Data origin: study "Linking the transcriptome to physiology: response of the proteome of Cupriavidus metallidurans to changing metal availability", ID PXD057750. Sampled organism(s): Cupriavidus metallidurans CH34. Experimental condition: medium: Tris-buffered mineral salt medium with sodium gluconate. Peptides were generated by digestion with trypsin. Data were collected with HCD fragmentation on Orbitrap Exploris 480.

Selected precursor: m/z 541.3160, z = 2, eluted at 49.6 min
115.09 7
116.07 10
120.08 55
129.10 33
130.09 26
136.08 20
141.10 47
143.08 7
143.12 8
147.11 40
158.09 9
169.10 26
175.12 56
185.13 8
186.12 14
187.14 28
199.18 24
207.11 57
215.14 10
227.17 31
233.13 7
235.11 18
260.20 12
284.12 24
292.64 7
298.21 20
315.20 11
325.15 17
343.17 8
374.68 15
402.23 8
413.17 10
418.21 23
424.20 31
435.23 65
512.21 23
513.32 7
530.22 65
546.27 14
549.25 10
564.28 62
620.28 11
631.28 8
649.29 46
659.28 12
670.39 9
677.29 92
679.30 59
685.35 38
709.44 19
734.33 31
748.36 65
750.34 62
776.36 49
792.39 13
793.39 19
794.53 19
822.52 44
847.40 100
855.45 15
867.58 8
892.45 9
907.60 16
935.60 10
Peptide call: ILAVPADSPAK
Confidence: good
Next best: none found
Chemical formula: C49H84N12O15; Precursor mass error: -0.4 ppm; Backbone bonds with an ion: 6 of 10; Protein match: Extra-cytoplasmatic solute receptor (bug, Q1LBR6); Residues: 128-138; Precursor neutral mass: 1080.617 Da; Termini: one end was not made by the enzyme; Stretches of unproven order: P5-D7, P9-A10
Annotation:
y1 +K: 147.11
y3 +PA: 315.20
y4 +S: 402.23
y7 +PAD: 685.35
y9 +AV: 855.45
b2 +IL: 227.17
b3 +A: 298.21
y1-H2O: 129.10
y1-NH3: 130.09
a2: 199.18